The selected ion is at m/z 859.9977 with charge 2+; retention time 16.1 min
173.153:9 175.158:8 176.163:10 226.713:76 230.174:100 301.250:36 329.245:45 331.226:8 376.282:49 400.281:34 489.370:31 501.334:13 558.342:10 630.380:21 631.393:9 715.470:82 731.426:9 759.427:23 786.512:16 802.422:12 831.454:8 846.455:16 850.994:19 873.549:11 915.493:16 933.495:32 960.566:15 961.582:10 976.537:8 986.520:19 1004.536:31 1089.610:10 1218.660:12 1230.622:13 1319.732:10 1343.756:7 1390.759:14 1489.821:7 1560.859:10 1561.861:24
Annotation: y1 376.282; y2 489.370; y4 715.470; y5 786.512; y6 873.549; y7 960.566; y8 1089.610; y9 1218.660; y10 1319.732; y11 1390.759; b1 329.245; b2 400.281; b3 501.334; b4 630.380; b5 759.427; b6 846.455; b7 933.495; b8 1004.536; b10 1230.622; b7-H2O 915.493; b8-H2O 986.520; a1 301.250; a5 731.426; a8 976.537; p-H2O(2+) 850.994; whole tag 230.174; b4 iso1 631.393; y7 iso1 961.582
Candidate: [TMT6plex]-VATEESSAPEIK[TMT6plex] [secure]
Mods: a TMT 6/10/11-plex tag on the N-terminus and a TMT 6/10/11-plex tag on K12 | Calculated monoisotopic mass: 1717.9504 Da | Mass error: +17.7 ppm | Intensity explained: 79%

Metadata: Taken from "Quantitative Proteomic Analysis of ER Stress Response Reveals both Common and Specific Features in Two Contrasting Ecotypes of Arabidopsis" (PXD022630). The sample under study is from Arabidopsis thaliana. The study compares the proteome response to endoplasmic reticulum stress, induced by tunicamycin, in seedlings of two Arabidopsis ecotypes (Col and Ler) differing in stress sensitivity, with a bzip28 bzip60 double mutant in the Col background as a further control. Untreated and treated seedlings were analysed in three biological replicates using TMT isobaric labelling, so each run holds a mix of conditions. Sample conditions: material: whole seedlings. The peptides come from proteins digested with trypsin. How were the spectra acquired? On Q Exactive, using HCD.